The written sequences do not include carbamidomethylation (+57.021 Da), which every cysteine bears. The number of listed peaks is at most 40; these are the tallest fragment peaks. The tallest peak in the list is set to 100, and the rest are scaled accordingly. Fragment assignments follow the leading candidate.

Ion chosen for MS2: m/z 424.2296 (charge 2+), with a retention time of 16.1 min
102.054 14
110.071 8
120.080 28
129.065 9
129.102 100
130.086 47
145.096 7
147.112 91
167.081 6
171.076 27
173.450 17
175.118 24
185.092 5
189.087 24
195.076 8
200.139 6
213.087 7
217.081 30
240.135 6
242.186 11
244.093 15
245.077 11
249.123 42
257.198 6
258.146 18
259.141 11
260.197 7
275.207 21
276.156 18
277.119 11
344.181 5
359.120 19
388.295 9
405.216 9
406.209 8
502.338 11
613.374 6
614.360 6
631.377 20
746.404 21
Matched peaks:
ion	m/z
y1 +K	147.112
y2 +K	275.207
y3 +L	388.295
y4 +N	502.338
y5 +E	631.377
y6 +D	746.404
b2 +TD	217.081
y1-H2O	129.102
y1-NH3	130.086
y2-H2O	257.198
y5-H2O	613.374
y5-NH3	614.360
a2	189.087
internal DEN	359.120
immonium E	102.054
Sequences that fit:
* TDENLKK 99%
Monoisotopic mass: 846.4447 Da
Precursor error: -0.1 ppm
Matched intensity: 57%
Backbone bonds with an ion: 6 of 6
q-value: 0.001
Protein match: 2-hydroxyglutaryl-CoA dehydratase D-component (hgdB, D5RC19)
Organism: Fusobacterium nucleatum
Neutral mass: 846.445 Da

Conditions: The sample was obtained from Fusobacterium nucleatum subsp. nucleatum ATCC 23726. Digested with trypsin. Instrument: Orbitrap Fusion, HCD.